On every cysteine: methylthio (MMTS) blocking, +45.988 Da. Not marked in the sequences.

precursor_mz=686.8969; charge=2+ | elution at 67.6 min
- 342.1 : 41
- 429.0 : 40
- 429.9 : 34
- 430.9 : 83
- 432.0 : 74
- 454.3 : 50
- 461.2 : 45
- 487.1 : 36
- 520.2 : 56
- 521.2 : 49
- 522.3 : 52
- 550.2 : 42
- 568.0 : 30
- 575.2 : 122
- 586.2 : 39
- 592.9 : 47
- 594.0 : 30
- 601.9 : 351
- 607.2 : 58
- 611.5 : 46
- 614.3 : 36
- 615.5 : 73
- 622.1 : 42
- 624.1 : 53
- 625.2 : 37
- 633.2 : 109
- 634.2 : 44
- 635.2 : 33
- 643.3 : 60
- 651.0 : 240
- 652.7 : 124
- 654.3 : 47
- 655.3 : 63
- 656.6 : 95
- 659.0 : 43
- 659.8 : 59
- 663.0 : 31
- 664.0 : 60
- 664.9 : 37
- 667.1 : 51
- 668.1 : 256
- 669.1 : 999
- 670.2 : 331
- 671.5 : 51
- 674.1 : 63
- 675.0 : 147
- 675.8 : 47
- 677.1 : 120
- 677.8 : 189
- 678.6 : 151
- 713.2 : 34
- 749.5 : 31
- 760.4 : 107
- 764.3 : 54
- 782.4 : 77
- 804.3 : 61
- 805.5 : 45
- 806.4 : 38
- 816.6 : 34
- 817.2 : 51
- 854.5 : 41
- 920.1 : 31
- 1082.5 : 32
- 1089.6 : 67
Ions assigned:
- y9, 1089.6
- y10^2 +I, 601.9
- p-18^2, 677.8
Suggested sequence: AVIN[+0.9840]M[+15.9949]LQVNILK
Confidence in the match: likely, 80%
Could also be: AVINM[+15.9949]LQ[+0.9840]VNILK (long shot, 10%)
Positional isomers that this scan does not fully resolve.
From protein: Vitellogenin-6 (vit-6, P18948)
Measured neutral mass: 1371.779 Da

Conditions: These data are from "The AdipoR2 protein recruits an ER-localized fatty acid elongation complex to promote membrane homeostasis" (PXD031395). Organisms in this study: Caenorhabditis elegans and Homo sapiens. Recorded for this sample: material: whole worms; extract: anti-HA immunoprecipitate; method: Orbitrap Fusion, CID ion trap. Proteolytic enzyme: trypsin. Fragmentation mode: CID. Fragment tolerance: 0.5 m/z.